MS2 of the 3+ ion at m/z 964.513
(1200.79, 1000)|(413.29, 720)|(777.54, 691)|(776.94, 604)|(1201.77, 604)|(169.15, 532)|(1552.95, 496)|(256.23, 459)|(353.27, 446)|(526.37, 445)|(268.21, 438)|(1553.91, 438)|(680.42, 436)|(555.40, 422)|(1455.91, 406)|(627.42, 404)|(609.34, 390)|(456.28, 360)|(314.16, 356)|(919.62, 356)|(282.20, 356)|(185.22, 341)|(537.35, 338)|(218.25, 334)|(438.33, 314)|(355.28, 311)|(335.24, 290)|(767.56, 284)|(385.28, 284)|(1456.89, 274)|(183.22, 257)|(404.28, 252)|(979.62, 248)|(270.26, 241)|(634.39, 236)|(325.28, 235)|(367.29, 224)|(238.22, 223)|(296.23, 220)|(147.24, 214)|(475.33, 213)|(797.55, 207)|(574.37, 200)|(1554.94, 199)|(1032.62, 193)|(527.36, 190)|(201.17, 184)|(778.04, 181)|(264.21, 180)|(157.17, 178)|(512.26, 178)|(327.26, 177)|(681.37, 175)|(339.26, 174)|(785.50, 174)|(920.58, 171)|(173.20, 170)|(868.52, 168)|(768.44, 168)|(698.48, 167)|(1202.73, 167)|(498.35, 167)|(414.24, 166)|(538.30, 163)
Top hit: VTSPAVPSEVITASPPSAPAITEDVASVAK
Probability: 99%
Calculated mass: 2890.5175 Da | Bond coverage: 16 of 29 | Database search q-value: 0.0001 | Observed mass: 2890.517 Da | Order taken from the database: V1-T2, S3-P4, P7-E9, V10-S14, S17-A18, P19-A20, T22-D24, S27-V28
Peak labels:
y(1) +K 147.24
y(2) +A 218.25
y(4) +SV 404.28
y(5) +A 475.33
y(5)^2 238.22
y(6) +V 574.37
y(9) +TED 919.62
y(10) +I 1032.62
y(12) +PA 1200.79
y(15) +PSA 1455.91
y(16) +P 1552.95
y(16)^2 776.94
b(2) +VT 201.17
b(4) +SP 385.28
b(5) +A 456.28
b(6) +V 555.40
b(9) +PSE 868.52
b(16)^2 767.56
b(2)-H2O 183.22
b(3)-H2O 270.26
b(4)-H2O 367.29
b(5)-H2O 438.33
b(7)-H2O 634.39
a(2) 173.20
y(9) 13C 920.58
y(12) 13C 1201.77
y(15) 13C 1456.89
y(16) 13C 1553.91

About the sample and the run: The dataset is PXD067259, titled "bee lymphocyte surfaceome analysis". Derived from Apis mellifera. Recorded for this sample: material: hemocytes; extract: cell-surface tryptic shaving peptides. Protease: trypsin. The peptide ions were fragmented by HCD; the mass spectrometer was Orbitrap Exploris 240. Fragment masses are of low resolution, good to about 0.5 m/z.